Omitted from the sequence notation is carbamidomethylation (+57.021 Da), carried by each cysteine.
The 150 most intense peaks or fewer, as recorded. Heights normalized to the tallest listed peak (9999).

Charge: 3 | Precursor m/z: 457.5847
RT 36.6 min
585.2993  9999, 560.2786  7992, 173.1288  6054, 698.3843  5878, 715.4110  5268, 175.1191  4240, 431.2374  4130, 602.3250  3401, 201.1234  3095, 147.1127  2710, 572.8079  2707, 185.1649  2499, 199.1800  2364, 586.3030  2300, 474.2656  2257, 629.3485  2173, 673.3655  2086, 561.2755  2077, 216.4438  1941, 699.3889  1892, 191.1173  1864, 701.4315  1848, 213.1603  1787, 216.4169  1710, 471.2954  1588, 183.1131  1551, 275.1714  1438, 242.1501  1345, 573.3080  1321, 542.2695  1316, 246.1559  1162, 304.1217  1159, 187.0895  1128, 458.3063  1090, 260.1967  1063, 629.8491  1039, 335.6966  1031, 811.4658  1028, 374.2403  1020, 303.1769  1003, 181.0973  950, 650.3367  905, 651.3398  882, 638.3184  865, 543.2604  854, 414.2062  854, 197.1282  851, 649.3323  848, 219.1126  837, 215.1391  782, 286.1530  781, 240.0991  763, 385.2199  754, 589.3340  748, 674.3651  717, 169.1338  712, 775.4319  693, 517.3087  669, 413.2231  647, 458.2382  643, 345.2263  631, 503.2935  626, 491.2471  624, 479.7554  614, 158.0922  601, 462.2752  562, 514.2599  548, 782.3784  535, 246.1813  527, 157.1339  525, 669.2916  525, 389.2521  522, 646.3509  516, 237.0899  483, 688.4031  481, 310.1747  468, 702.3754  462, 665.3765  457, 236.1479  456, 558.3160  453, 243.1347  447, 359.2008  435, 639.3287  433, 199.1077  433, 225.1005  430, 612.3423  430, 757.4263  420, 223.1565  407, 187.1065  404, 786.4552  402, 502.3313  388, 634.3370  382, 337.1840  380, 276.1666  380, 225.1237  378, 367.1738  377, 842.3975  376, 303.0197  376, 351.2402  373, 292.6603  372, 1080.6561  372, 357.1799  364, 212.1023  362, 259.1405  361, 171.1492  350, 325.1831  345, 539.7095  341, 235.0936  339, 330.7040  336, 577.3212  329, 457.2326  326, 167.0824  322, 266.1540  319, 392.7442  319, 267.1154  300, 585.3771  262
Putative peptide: AERLDILEQQR (0.99)
Modifications: none | Chemical formula: C57H99N19O20 | Intensity explained: 34% | Cleavages seen: 6 of 10 | Protein match: Rab effector Noc2 (RPH3AL, Q58D79) | Residues: 62-72 | Organism: Bos taurus | Precursor neutral mass: 1369.732 Da
Matched peaks:
158.0922	y1-NH3
175.1191	y1
286.1530	y2-NH3
303.1769	y2
337.1840	y5++
385.2199	y6-NH3++
413.2231	y3-H2O
414.2062	y3-NH3
431.2374	y3
514.2599	int ERLD
542.2695	y4-H2O
543.2604	y4-NH3
560.2786	y4
577.3212	y9-NH3++
585.2993	b5
586.3030	b5 M+1
673.3655	y5
674.3651	y5 M+1
698.3843	b6
699.3889	b6 M+1
786.4552	y6
811.4658	b7

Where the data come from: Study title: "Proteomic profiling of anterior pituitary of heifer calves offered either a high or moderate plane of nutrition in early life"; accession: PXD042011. The origin of the sample is Bos taurus. Experimental condition: material: anterior pituitary; treatment: high plane of nutrition; time: 21 weeks of age. Proteolysis was carried out with trypsin. MS/MS on Q Exactive HF, fragmentation by HCD.